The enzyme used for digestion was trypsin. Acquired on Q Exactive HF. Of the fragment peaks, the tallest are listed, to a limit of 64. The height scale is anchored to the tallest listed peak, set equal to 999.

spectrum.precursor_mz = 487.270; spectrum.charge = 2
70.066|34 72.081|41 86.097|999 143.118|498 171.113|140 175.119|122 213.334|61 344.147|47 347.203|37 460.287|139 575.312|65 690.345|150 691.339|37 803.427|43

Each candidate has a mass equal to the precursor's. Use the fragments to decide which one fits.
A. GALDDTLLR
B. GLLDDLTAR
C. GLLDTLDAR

B

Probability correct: 99%
Explained peaks: immonium L/I (86.097), a2 (143.118), b2 (171.113), y1 (175.119), internal-LDD (344.147), y3 (347.203), y4 (460.287), y5 (575.312), y6 (690.345), y7 (803.427)